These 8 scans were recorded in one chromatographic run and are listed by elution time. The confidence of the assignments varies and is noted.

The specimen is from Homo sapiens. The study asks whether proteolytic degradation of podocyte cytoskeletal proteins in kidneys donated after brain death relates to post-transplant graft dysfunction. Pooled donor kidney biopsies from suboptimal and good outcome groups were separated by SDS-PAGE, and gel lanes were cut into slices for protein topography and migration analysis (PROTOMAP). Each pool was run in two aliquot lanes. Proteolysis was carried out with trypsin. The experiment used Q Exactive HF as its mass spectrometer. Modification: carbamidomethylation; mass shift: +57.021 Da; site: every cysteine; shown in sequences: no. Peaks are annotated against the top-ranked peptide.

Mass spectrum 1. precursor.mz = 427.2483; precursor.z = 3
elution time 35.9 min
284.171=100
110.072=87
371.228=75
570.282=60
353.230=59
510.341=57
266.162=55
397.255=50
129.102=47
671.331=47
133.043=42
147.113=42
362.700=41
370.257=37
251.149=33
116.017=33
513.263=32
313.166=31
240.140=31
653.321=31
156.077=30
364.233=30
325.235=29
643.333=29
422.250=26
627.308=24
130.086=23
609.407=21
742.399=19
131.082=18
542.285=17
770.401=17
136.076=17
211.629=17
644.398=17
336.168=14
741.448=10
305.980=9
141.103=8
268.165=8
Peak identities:
147.11	y(1) +K
284.17	y(2) +H
397.26	y(3) +I
510.34	y(4) +L
609.41	y(5) +V
353.23	b(3) +(+26)-RGL
513.26	b(4) +C
570.28	b(5) +G
671.33	b(6) +T
336.17	b(6)²⁺
770.40	b(7) +V
129.10	y(1)-H2O
130.09	y(1)-NH3
266.16	y(2)-H2O
653.32	b(6)-H2O
325.24	a(3)
542.29	a(5)
643.33	a(6)
742.40	a(7)
251.15	int. IH
364.23	int. LIH
371.23	int. GTVL
110.07	immonium H
133.04	immonium C(cam)
Best hit: (+26)-RGLCGTVLIHK
ID confidence: medium, 75%
Measured neutral mass: 1278.723 Da

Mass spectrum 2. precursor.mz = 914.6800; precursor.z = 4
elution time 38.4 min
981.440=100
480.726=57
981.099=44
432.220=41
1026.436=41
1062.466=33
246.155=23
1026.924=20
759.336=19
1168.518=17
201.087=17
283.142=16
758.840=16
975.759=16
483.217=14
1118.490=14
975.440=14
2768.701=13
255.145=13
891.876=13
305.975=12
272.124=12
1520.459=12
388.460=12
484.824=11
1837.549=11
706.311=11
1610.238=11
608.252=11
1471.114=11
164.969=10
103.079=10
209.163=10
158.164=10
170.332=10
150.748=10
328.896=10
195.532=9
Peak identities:
246.16	y(2) +AR
432.22	y(4) +GE
480.73	y(9)²⁺
758.84	y(14)²⁺
891.88	y(16)²⁺ +EH
1026.44	y(19)²⁺ +GPD
1118.49	y(21)²⁺ +LA
981.10	y(27)³⁺
283.14	b(4)-H2O
483.22	b(6)-H2O
272.12	int. AEA
706.31	int. PENHEV
759.34	y(14)²⁺ M+1
981.44	y(27)³⁺ M+1
Best hit: AGTAEAVIPENHEVLAGPDEHPQDTDARDADGEAR at M+2
ID confidence: low, 55%
Measured neutral mass: 3654.691 Da (M+2 peak)

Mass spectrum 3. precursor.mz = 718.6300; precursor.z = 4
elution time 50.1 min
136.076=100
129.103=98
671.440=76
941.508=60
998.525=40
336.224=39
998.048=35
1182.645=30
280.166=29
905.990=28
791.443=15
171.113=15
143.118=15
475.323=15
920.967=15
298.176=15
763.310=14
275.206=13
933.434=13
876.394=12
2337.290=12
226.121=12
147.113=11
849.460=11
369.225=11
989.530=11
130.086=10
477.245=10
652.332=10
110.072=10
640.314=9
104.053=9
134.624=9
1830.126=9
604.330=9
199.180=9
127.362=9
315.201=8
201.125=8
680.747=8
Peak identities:
147.11	y(1) +K
275.21	y(2) +K
475.32	y(4) +TV
671.44	y(6) +PV
336.22	y(6)²⁺
1182.65	y(11)
791.44	y(15)²⁺
905.99	y(17)²⁺ +ND
604.33	y(17)³⁺
941.51	y(18)²⁺ +A
998.05	y(19)²⁺ +I
763.31	b(7)
876.39	b(8) +I
129.10	y(1)-H2O
130.09	y(1)-NH3
989.53	y(19)-NH3²⁺
226.12	b(3)-H2O
201.13	int. TV
280.17	int. PVT-H2O
298.18	int. PVT
104.05	immonium M
136.08	immonium Y
Best hit: VSGVECMIIANDATVKGGAYYPVTVKK at M+1
ID confidence: fairly high, 90%
Modified residues: only the fixed ones
Chemical formula: C127H208N32O39S2
Monoisotopic mass: 2869.4718 Da
Organism: Homo sapiens
Measured neutral mass: 2870.491 Da (M+1 peak)

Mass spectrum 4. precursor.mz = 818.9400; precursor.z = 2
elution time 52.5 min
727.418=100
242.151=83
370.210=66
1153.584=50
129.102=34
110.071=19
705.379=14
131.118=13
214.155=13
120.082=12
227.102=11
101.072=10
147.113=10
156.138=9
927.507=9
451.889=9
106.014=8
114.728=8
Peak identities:
147.11	y(1) +K
727.42	y(6)
927.51	y(8) +AE
1153.58	y(10) +PE
242.15	b(2) +LQ
370.21	b(3) +Q
129.10	y(1)-H2O
214.16	a(2)
227.10	int. PE
101.07	immonium Q
Best hit: LQQLPEAEPPLCLK at M+1
ID confidence: fairly high, 90%
Modified residues: only the fixed ones
Chemical formula: C73H122N18O22S
Monoisotopic mass: 1634.8702 Da
Organism: Homo sapiens
Measured neutral mass: 1635.865 Da (M+1 peak)

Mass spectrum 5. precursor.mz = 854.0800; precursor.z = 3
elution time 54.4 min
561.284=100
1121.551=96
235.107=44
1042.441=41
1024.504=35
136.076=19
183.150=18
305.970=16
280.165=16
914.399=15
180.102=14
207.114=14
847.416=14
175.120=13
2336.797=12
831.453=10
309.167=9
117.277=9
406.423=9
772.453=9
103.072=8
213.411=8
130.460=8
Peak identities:
175.12	y(1) +R
1121.55	y(10)
561.28	y(10)²⁺
Best hit: STQIENQHQGAQDTSDLMSPSKR at M+2
ID confidence: low, 45%
Close rivals: LRPDIRGMENGNMDLASQEKER at M+1 - very low, 15%
More than one sequence is compatible with the scan.
Measured neutral mass: 2559.218 Da (M+2 peak)

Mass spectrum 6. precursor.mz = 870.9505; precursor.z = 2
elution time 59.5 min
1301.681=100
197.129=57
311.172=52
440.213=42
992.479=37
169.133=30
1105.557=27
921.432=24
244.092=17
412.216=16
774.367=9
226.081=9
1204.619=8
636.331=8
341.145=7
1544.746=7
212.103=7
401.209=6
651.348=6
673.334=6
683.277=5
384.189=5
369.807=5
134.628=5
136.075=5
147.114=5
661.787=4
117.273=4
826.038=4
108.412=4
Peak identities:
401.21	y(3) +PER
673.33	y(6) +QGS
774.37	y(7) +T
921.43	y(8) +F
992.48	y(9) +A
1105.56	y(10) +L
1204.62	y(11) +V
1301.68	y(12) +P
651.35	y(12)²⁺
1544.75	y(14) +NE
197.13	b(2) +(+26)-VA
311.17	b(3) +N
440.21	b(4) +E
636.33	b(6) +PV
384.19	y(3)-NH3
169.13	a(2)
412.22	a(4)
226.08	int. NE-H2O
244.09	int. NE
341.15	int. NEP
Best hit: (+26)-VANEPVLAFTQGSPER
ID confidence: fairly high, 90%
Modified residues: an acetaldehyde adduct on the N-terminus
Monoisotopic mass: 1739.8842 Da
Mass error: +1.3 ppm
Organism: Homo sapiens
Measured neutral mass: 1739.886 Da

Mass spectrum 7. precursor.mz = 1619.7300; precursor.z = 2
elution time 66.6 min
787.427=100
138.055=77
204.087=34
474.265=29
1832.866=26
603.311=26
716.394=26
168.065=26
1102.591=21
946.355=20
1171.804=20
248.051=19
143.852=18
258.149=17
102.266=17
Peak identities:
474.27	y(4)
603.31	y(5) +E
716.39	y(6) +L
787.43	y(7) +A
1102.59	y(10) +ESV
1832.87	y(16)
258.15	y(2)-NH3
946.36	b(10)-NH3
Best hit: GSNSGMDSNIDLTIVEDEEEESVALEQAQK at M+1
ID confidence: low, 40%
Close rivals: GSNSGMDSN(deam)IDLTIVEDEEEESVALEQAQK - very low, 10%; GSN(deam)SGMDSNIDLTIVEDEEEESVALEQAQK - very low, 10%
The 1 Da shift has two readings: isotope or deamidation.
Measured neutral mass: 3237.445 Da (M+1 peak)

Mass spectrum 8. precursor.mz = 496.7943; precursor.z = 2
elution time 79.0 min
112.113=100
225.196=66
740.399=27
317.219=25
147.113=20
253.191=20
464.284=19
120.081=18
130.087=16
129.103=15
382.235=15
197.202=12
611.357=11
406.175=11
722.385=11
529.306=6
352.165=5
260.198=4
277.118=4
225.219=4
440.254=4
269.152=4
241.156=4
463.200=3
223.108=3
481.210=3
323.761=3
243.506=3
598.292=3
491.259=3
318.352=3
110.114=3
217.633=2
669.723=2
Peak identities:
147.11	y(1) +K
260.20	y(2) +L
317.22	y(3) +G
464.28	y(4) +F
611.36	y(5) +F
740.40	y(6) +E
253.19	b(2) +(+26)-IL
382.24	b(3) +E
529.31	b(4) +F
129.10	y(1)-H2O
130.09	y(1)-NH3
722.39	y(6)-H2O
112.11	a(1)
225.20	a(2)
277.12	int. EF
352.17	int. FFG
481.21	int. EFFG
120.08	immonium F
Best hit: (+26)-ILEFFGLK
ID confidence: fairly high, 85%
Modified residues: an acetaldehyde adduct on the N-terminus
Monoisotopic mass: 991.5743 Da
Mass error: -0.2 ppm
Organism: Homo sapiens
Measured neutral mass: 991.574 Da